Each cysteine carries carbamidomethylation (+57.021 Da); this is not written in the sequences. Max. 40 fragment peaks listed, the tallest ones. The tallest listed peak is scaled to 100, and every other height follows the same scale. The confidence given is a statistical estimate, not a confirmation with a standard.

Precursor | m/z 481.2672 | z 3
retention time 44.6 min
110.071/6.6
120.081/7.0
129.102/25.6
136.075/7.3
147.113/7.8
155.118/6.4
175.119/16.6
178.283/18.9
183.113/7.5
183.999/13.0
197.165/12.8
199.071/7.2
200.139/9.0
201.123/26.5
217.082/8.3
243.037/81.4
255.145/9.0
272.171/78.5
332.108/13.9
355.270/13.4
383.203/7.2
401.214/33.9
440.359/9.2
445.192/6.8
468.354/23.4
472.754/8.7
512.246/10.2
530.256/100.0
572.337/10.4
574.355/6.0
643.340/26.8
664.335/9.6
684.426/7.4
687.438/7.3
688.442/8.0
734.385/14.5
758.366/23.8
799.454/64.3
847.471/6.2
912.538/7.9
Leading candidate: KILISEDLEEPR
P(correct): 99%
Chemical formula: C63H108N16O22; Calculated monoisotopic mass: 1440.7824 Da; Intensity explained: 65%; Bonds covered: 8 of 11; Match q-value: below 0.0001; Protein's organism: Homo sapiens; Observed mass: 1440.780 Da
Fragment annotation:
110.071/6.6 (unassigned)
120.081/7.0 (unassigned)
129.102/25.6 (unassigned)
136.075/7.3 (unassigned)
147.113/7.8 (unassigned)
155.118/6.4 (unassigned)
175.119/16.6 (y1)
178.283/18.9 (unassigned)
183.113/7.5 (int(IS-H2O))
183.999/13.0 (unassigned)
197.165/12.8 (unassigned)
199.071/7.2 (int(SE-H2O))
200.139/9.0 (unassigned)
201.123/26.5 (int(IS))
217.082/8.3 (int(SE))
243.037/81.4 (unassigned)
255.145/9.0 (y2-NH3)
272.171/78.5 (y2)
332.108/13.9 (int(SED))
355.270/13.4 (b3)
383.203/7.2 (y3-H2O)
401.214/33.9 (y3)
440.359/9.2 (a4)
445.192/6.8 (int(ISED))
468.354/23.4 (b4)
472.754/8.7 (unassigned)
512.246/10.2 (y4-H2O)
530.256/100.0 (y4)
572.337/10.4 (unassigned)
574.355/6.0 (unassigned)
643.340/26.8 (y5)
664.335/9.6 (unassigned)
684.426/7.4 (b6)
687.438/7.3 (unassigned)
688.442/8.0 (unassigned)
734.385/14.5 (unassigned)
758.366/23.8 (y6)
799.454/64.3 (b7)
847.471/6.2 (unassigned)
912.538/7.9 (b8)

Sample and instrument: The analysed material came from Homo sapiens. Conditions of this sample: strain: U2OS; material: cells; genotype: overexpression of TMEM55B-GFP; extract: GFP immunoprecipitation, gel bands. Digestion enzyme: trypsin. Fragmentation by HCD; spectra measured on Orbitrap Fusion Lumos.